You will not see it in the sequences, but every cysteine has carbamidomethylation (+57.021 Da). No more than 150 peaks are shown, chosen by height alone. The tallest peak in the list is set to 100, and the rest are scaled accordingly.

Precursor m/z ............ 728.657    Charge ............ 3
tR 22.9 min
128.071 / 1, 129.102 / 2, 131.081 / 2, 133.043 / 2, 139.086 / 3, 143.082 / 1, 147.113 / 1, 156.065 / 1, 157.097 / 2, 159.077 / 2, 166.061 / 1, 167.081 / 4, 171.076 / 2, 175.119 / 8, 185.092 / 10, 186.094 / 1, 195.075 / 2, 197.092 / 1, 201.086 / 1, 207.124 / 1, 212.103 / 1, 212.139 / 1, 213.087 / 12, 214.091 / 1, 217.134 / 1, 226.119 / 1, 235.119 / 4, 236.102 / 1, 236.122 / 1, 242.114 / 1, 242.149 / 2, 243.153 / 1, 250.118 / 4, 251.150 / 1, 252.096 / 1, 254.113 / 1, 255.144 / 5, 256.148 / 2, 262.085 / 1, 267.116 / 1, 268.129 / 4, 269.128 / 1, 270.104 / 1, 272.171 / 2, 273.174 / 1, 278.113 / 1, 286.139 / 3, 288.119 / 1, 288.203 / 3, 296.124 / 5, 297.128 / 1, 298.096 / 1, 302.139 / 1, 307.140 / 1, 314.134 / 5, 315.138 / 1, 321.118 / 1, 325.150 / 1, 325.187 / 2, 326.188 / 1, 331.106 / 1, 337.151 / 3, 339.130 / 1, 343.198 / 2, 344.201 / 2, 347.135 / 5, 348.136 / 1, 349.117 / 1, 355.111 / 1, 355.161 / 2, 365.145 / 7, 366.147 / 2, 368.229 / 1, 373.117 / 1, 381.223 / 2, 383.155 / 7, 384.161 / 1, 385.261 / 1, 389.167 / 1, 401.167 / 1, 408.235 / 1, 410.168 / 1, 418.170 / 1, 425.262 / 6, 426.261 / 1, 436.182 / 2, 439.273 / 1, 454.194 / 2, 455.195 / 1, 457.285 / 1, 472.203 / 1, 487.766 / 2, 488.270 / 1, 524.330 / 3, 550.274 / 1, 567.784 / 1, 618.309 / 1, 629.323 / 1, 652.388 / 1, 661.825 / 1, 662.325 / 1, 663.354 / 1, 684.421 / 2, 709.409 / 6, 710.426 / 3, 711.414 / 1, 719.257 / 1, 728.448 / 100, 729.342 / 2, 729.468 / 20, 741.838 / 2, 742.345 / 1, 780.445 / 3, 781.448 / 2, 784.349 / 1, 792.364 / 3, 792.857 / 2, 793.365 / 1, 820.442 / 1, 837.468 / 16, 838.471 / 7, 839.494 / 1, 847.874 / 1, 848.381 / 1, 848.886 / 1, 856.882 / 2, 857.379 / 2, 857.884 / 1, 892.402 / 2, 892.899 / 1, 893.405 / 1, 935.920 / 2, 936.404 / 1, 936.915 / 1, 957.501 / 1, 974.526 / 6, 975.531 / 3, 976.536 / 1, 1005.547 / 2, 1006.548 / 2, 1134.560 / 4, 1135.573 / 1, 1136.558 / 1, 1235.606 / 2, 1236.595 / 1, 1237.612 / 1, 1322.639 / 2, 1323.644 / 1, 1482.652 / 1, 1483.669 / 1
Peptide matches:
1. [+26.0157]-EGTSAETCSTCHGAGQVHLR [high, 90%]
Calculated mass: 2182.9484 Da
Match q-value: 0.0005
Source protein: Chaperone protein DnaJ (dnaJ, B4F2V6)
Observed mass: 2182.949 Da
Order taken from the database: none
Annotation:
837.47: y8
213.09: b2
185.09: a2
175.12: y1
383.16: b4-H2O
838.47: y8 isotope
974.53: y9
425.26: y3
709.41: y6
296.12: b3-H2O
314.13: b3
1134.56: y10
780.45: y7
975.53: y9 isotope
792.36: y14^2
286.14: a3
288.20: y2
524.33: y4
487.77: y9^2
454.19: b5-H2O
857.38: y15^2 isotope
935.92: y17^2
856.88: y15^2
133.04: immonium C(cam)
159.08: int. GT
1235.61: y11
781.45: y7 isotope
741.84: y13^2
892.40: y16^2
1322.64: y12
195.08: b2-H2O
131.08: int. GT-CO
892.90: y16^2 isotope
201.09: int. AE
262.09: int. TC
661.83: y12^2
1135.57: y10 isotope
848.38: y15-H2O^2 isotope
128.07: a1
847.87: y15-H2O^2
401.17: b4
1323.64: y12 isotope
384.16: b4-H2O isotope
488.27: y9^2 isotope
976.54: y9 2nd isotope
662.33: y12^2 isotope
820.44: y8-NH3
742.35: y13^2 isotope
618.31: y11^2
652.39: y5
214.09: b2 isotope
426.26: y3 isotope
331.11: int. TCS-H2O
893.41: y16^2 2nd isotope
288.12: int. SAE
408.24: y3-NH3
857.88: y15^2 2nd isotope
389.17: int. TSAE
567.78: y10^2
297.13: b3-H2O isotope
298.10: int. CH
186.09: a2 isotope
349.12: int. TCS
957.50: y9-NH3
251.15: int. HL
315.14: b3 isotope
848.89: y15-H2O^2 2nd isotope
156.07: b1
472.20: b5
455.20: b5-H2O isotope

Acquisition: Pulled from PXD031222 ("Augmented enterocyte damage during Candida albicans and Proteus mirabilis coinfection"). Organisms in this study: Candida albicans and Proteus mirabilis HI4320. Recorded for this sample: strain: HI4320; medium: KBM cell culture medium; treatment: none (unconditioned medium); time: 5 h. Peptides were produced with trypsin as the protease. The experiment used Q Exactive HF as its mass spectrometer.